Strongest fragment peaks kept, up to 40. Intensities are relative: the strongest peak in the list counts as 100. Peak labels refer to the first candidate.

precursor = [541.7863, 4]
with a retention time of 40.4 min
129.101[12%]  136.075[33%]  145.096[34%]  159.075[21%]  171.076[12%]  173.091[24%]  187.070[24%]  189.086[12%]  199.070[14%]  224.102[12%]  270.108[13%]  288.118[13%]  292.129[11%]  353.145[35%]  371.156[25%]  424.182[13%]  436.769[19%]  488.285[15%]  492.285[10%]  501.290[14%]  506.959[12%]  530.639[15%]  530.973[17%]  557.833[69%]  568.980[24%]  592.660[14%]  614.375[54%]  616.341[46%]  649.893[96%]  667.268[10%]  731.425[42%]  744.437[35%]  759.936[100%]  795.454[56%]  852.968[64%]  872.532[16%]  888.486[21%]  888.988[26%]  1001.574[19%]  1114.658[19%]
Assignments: 488.285 y4; 616.341 y6; 744.437 y7; 872.532 y8; 436.769 y8^2; 1001.574 y9; 501.290 y9^2; 1114.658 y10; 557.833 y10^2; 614.375 y11^2; 649.893 y12^2; 731.425 y13^2; 759.936 y14^2; 506.959 y14^3; 795.454 y15^2; 530.639 y15^3; 852.968 y16^2; 568.980 y16^3; 888.486 y17^2; 592.660 y17^3; 288.118 b3; 492.285 y9-18^2; 199.070 b2-18; 270.108 b3-18; 371.156 b4-18; 189.086 a2; 145.096 int. AT-28; 159.075 int. SA; 173.091 int. AT; 187.070 int. AD; 292.129 int. AGY; 136.075 immonium Y; 530.973 y15^3+i; 888.988 y17^2+i
Peptide candidates: {"ESATADAGYAILEKKGALAER": "99%"}
Modifications: none; Intensity explained: 92%; Cleavages seen: 14 of 20; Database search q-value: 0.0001; Organism: Homo sapiens; Neutral mass: 2163.116 Da

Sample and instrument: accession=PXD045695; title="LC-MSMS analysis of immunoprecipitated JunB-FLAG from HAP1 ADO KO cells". Organism: Homo sapiens. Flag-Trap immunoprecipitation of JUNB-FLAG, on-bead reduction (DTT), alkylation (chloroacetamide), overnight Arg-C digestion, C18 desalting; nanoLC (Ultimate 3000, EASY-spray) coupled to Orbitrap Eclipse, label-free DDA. Experimental condition: strain: HAP1; material: cells; genotype: ADO knockout, transfected with JUNB-FLAG plasmid; health: chronic myelogenous leukemia derived cell line; treatment: non-targeting control siRNA; dose: 25 nM siRNA; medium: IMDM; extract: JUNB-FLAG immunoprecipitation (Flag-Trap), Arg-C digest. The peptide ions were fragmented by HCD; the mass spectrometer was Orbitrap Eclipse.